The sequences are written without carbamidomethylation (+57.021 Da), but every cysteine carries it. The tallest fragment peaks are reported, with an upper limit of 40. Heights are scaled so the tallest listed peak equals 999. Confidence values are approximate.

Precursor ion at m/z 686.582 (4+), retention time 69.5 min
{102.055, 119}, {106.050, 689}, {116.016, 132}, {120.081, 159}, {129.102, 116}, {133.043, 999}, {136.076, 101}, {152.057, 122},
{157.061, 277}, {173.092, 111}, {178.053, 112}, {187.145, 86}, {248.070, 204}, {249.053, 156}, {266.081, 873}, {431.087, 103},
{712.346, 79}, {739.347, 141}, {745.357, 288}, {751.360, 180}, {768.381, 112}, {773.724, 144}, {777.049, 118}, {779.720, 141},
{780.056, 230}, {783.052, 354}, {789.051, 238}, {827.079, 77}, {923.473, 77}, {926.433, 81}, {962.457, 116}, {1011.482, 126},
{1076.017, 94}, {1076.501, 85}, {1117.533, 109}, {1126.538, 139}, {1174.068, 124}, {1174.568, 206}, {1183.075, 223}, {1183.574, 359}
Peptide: EASNCFAIRHFENKFAVETLICS [90%]
Chemical formula: C120H183N33O37S2
Cleavages seen: 7 of 22
Protein: Integral membrane protein 2B (ITM2B, Q9Y287)
Protein positions: 244-266
Peaks accounted for: 133.043 imm C(cam); 266.081 y2; 106.050 y1; 1183.574 b20++ iso1; 789.051 b20+++; 1183.075 b20++; 1174.568 b20-NH3++; 248.070 y2-H2O; 751.360 b19+++; 120.081 imm F; 1126.538 b19++; 1011.482 b17++; 1174.068 b20-H2O++; 102.055 a1; 173.092 a2; 1117.533 b19-H2O++; 1076.017 b18++; 926.433 b15++

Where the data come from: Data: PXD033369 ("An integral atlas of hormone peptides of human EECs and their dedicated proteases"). Material from Homo sapiens was analysed. Digestion protease: trypsin. Instrument: Orbitrap Exploris 480.